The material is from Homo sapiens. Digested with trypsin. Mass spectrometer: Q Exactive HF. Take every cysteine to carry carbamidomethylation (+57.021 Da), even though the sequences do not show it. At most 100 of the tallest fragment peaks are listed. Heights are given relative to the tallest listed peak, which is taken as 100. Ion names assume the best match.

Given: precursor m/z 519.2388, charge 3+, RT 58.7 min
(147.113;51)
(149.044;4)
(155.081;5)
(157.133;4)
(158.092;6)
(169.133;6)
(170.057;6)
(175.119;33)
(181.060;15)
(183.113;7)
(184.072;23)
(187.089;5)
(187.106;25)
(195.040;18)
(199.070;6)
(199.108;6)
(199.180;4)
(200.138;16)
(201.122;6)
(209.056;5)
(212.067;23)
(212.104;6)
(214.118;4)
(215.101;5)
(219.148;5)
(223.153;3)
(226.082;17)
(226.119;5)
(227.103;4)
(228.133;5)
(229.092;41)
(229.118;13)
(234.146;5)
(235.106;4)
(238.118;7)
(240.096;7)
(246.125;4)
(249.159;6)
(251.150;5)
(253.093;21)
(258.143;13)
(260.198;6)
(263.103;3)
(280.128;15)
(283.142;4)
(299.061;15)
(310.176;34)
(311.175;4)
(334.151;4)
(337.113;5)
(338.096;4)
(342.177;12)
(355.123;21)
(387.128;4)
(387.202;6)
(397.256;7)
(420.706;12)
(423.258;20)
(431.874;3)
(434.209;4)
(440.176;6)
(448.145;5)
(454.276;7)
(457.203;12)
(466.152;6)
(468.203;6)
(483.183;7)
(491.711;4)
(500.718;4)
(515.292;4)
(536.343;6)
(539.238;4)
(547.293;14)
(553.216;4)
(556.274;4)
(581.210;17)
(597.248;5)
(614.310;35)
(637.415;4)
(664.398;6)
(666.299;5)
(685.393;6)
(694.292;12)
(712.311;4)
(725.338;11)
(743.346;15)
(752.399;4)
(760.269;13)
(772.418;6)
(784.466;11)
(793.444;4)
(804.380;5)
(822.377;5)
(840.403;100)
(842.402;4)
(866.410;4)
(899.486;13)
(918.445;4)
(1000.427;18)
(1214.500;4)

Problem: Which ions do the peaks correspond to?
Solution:
147.113: y1
212.067: b2-NH3
229.092: b2
260.198: y2
342.177: b3
397.256: y3
420.706: y7++
440.176: b4-NH3
454.276: y4
457.203: b4
468.203: int. CGHL
491.711: y8-H2O++
500.718: y8++
539.238: b5-NH3
556.274: b5
581.210: int. PECGH
614.310: y5
725.338: y6-H2O
743.346: y6
840.403: y7
1000.427: y8

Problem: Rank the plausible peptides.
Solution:
  NNIDVCPECGHLK (99%)

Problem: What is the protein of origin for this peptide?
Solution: Large ribosomal subunit protein bL32m (MRPL32, Q9BYC8), residues 105 to 117.

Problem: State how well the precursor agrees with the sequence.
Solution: The mass error is +1.7 ppm, as the calculated m/z is 519.2379.

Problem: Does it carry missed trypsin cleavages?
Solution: There are none.